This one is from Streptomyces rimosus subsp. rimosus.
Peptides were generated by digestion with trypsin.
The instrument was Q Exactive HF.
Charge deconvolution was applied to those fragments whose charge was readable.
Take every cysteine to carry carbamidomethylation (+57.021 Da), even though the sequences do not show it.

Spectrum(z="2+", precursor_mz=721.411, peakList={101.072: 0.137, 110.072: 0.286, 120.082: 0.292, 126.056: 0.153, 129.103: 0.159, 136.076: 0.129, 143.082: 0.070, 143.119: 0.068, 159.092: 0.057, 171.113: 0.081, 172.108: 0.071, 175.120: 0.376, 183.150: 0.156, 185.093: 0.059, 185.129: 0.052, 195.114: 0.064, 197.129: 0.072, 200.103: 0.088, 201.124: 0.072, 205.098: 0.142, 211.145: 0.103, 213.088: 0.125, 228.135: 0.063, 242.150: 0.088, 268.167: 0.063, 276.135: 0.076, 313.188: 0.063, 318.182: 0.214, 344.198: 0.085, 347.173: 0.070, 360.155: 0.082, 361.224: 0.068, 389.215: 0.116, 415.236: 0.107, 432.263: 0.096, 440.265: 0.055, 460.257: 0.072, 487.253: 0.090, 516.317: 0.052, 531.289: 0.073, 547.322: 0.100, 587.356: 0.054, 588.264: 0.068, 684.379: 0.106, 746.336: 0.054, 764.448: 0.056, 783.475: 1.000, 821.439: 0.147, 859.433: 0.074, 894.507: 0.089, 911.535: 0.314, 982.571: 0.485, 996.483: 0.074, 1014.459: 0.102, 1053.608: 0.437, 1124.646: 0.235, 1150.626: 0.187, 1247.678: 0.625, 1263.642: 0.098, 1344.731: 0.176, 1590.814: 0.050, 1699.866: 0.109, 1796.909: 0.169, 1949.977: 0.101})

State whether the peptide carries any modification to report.
Modifications to report: none.

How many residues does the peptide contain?
It contains 14 residues.

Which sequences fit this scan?
FGLAAAQPVALLDR
Confidence in the match: firm, 99%

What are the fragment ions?
y7 (783.475); y9 (982.571); y10 (1053.608); y1 (175.120); y8 (911.535); imm(F) (120.082); y11 (1124.646); b3 (318.182); b2 (205.098); imm(Q) (101.072); a5 (432.263); y8-NH3 (894.507); internal-AQ (200.103); internal-GLA (242.150); internal-GL (171.113); b6 (531.289); b5 (460.257); internal-PV (197.129); internal-AQ-CO (172.108); internal-AA (143.082); internal-GL-CO (143.119); internal-PVA (268.167); internal-GLAA (313.188); y5 (587.356); internal-LA (185.129); y4 (516.317)

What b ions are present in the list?
b2, b3, b5 and b6.

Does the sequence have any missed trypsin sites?
Missed sites: 0.

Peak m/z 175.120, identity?
You are looking at y1 at m/z 175.120, which corresponds to the last residue (R), charge 1+.